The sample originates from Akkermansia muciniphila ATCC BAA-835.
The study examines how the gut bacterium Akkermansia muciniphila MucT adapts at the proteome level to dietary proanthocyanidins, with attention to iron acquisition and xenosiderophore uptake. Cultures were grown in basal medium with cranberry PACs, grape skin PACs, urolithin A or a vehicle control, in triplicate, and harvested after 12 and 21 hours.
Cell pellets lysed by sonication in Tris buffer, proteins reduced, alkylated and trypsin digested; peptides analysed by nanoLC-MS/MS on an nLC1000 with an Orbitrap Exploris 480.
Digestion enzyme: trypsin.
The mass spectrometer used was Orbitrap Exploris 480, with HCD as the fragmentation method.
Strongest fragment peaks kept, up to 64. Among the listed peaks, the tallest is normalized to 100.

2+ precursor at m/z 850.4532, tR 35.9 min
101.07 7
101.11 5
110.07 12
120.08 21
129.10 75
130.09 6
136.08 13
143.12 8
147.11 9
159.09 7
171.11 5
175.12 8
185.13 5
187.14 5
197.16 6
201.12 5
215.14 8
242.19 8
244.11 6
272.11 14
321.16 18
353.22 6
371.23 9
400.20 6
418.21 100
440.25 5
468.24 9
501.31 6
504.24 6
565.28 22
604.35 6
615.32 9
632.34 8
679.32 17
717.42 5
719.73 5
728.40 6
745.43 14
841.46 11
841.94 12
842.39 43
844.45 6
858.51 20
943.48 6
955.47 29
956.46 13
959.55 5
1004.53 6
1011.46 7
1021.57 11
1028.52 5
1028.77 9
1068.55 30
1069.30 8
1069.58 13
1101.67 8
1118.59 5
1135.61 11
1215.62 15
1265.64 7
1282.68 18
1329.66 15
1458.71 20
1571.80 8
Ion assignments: y1 at 147.11; y2 at 321.16; y3 at 418.21; y4 at 565.28; y5 at 679.32; y6 at 842.39; y7 at 955.47; y8 at 1068.55; y9 at 1215.62; y10 at 1329.66; y11 at 1458.71; y12 at 1571.80; b2 at 242.19; b3 at 371.23; b5 at 632.34; b6 at 745.43; b7 at 858.51; b8 at 1021.57; b9 at 1135.61; b10 at 1282.68; y1-H2O at 129.10; y1-NH3 at 130.09; y3-H2O at 400.20; b3-H2O at 353.22; b4-NH3 at 468.24; b5-NH3 at 615.32; b6-NH3 at 728.40; b9-NH3 at 1118.59; b10-NH3 at 1265.64; a1 at 101.11; a5 at 604.35; p-NH3(2+) at 841.94; PC(+71.04)-CO internal at 244.11; PC(+71.04) internal at 272.11; LENF internal at 504.24; Imm-F at 120.08; Imm-Y at 136.08
Rank 1: KLENFLIYNFPC(+71.04)K
Confidence in the match: good
Modified residues: propionamide on C12
Calculated monoisotopic mass: 1698.8803 Da
Mass error: +6.8 ppm
Bond coverage: 12 of 12
From protein: Beta-galactosidase (Amuc_1686, B2UM60)
Taxon: Akkermansia muciniphila
Neutral mass: 1698.892 Da